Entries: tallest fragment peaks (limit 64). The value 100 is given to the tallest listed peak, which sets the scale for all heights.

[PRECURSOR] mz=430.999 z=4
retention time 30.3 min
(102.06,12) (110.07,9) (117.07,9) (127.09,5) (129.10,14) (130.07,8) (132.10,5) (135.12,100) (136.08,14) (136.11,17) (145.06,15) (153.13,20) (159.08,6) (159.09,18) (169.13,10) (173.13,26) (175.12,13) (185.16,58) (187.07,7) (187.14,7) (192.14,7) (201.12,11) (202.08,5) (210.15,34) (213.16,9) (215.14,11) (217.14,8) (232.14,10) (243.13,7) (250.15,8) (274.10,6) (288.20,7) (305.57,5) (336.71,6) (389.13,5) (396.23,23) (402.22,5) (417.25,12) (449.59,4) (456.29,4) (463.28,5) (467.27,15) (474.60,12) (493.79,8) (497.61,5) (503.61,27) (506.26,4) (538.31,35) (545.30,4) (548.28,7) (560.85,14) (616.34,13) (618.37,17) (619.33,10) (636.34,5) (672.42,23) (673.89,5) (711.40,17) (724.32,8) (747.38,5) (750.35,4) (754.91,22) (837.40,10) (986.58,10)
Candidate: VLSGEDK(+6)SNIK(+6)AAWGK(+6)
Conf.: 0.99
Competing matches: none found
Molecular formula: C57[13C]18H123N21O24; Matched intensity: 72%; Cleavages seen: 11 of 15; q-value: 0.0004; Residues the ladder does not order: V1-L2, G4-E5, S8-I10
Ions assigned: {"immonium E": 102.06, "internal SG-CO": 117.07, "y1-H2O+": 135.12, "y1-NH3+": 136.11, "internal SG": 145.06, "y1+": 153.13, "internal GE-CO": 159.08, "immonium W": 159.09, "internal LS-CO": 173.13, "a2+": 185.16, "internal GE": 187.07, "y2-H2O+": 192.14, "internal LS": 201.12, "internal SN": 202.08, "y2+": 210.15, "b2+": 213.16, "internal DK(+6)": 250.15, "internal SGE": 274.10, "y6++": 336.71, "internal SGED": 389.13, "y3+": 396.23, "internal K(+6)AAW": 463.28, "y4+": 467.27, "y13+++": 474.60, "y9++": 493.79, "y14+++": 503.61, "y5+": 538.31, "y10++": 560.85, "y11++": 618.37, "y6+": 672.42, "y12-H2O++": 673.89, "y13++": 711.40, "y14++": 754.91, "y9+": 986.58}

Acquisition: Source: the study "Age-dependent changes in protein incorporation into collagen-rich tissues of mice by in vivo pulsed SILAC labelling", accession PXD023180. This sample is of Mus musculus origin. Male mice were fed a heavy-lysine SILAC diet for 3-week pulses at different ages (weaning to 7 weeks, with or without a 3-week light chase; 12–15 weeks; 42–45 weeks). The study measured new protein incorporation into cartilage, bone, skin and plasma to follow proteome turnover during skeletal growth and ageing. Recorded for this sample: treatment: pulsed SILAC heavy lysine diet. The sample was digested using trypsin. Note that fragmentation was by HCD.